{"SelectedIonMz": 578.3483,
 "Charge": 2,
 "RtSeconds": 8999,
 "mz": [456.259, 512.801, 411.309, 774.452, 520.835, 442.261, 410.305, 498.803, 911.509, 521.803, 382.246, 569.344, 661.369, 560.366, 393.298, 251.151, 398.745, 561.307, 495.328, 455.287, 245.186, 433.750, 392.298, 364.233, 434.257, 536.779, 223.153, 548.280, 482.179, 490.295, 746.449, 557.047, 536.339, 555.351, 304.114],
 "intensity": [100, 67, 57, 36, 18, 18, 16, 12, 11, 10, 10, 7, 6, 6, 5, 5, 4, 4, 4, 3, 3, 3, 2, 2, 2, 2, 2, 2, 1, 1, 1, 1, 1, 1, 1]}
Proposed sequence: DRYLLLHLL, 0.99
Formula: C55H90N14O13; Calculated monoisotopic mass: 1154.6812 Da; Matched intensity: 64%; Backbone bonds with an ion: 6 of 8; Protein match: Serine/threonine-protein kinase tousled-like 2 (TLK2, Q86UE8); Protein's organism: Homo sapiens; Observed mass: 1154.682 Da
Interpreted peaks: y2 at 245.19, y3 at 382.25, y4 at 495.33, y8^2+ at 520.84, b4 at 548.28, b5 at 661.37, b6 at 774.45, b7 at 911.51, b7^2+ at 456.26, b8^2+ at 512.80, y3-18 at 364.23, precursor-18^2+ at 569.34, int LH at 251.15

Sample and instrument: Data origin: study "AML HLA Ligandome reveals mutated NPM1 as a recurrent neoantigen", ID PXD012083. Source species: Homo sapiens. The study profiles HLA class I and class II (HLA-DR) ligandomes of primary acute myeloid leukemia tumor samples and two AML cell lines to look for endogenous neoantigens from recurrent shared mutations such as NPM1. Thirteen patient PBMC samples were each measured three times with complementary acquisition methods on an Orbitrap Elite, and the cell lines were measured on a Fusion Lumos. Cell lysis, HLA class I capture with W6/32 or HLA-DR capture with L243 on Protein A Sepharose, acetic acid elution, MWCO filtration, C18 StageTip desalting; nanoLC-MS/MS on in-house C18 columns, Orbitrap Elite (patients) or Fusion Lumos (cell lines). The sample: material: peripheral blood mononuclear cells; clinical group: acute myeloid leukemia; extract: HLA-bound peptides (immunoprecipitation). Protease treatment was omitted before the peptides were measured. The spectra were recorded with CID fragmentation.